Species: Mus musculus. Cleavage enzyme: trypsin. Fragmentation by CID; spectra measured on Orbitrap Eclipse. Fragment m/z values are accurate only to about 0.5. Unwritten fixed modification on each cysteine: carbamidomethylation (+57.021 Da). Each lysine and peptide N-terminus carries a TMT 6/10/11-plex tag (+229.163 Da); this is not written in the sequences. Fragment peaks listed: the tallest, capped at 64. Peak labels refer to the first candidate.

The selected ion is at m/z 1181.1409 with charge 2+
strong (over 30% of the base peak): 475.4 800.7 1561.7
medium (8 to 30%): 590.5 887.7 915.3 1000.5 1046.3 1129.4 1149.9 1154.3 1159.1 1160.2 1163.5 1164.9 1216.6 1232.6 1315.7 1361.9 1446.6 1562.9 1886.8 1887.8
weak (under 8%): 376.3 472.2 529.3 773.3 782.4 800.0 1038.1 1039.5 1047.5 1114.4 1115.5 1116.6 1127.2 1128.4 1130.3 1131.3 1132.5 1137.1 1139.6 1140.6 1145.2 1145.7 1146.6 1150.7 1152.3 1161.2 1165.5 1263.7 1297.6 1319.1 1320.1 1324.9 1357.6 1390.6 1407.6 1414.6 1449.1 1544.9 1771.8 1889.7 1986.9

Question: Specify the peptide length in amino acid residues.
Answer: Residues: 17.

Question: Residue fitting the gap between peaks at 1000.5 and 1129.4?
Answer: Observed difference: 128.9. Matching residue: glutamate (E). Residue mass: 129.0.

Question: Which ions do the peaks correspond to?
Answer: 376.3 y1 +K | 475.4 y2 +V | 590.5 y3 +D | 800.7 y5 +PI | 915.3 y6 +D | 1046.3 y7 +M | 1145.7 y8 +V | 1232.6 y9 +S | 1361.9 y10 +E | 1889.7 y15 | 472.2 b2 +LE | 529.3 b3 +G | 773.3 b5 +PF | 1000.5 b7 +NI | 1129.4 b8 +E | 1216.6 b9 +S | 1315.7 b10 +V | 1446.6 b11 +M | 1561.7 b12 +D | 1771.8 b14 +PI | 1886.8 b15 +D | 782.4 y5-18 | 1297.6 b10-18 | 1544.9 b12-17 | 1047.5 y7+i | 1130.3 b8+i | 1146.6 y8+i | 1562.9 b12+i | 1887.8 b15+i

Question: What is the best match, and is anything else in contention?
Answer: LEGPFNIESVMDPIDVK [99%]

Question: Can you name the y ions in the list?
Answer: y1, y2, y3, y5, y6, y7, y8, y9, y10 and y15.

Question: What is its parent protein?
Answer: Glypican-4 (Gpc4, P51655), residues 302 to 318; it is shared, with other genes numbering 1.

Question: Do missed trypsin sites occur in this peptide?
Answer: No site was missed.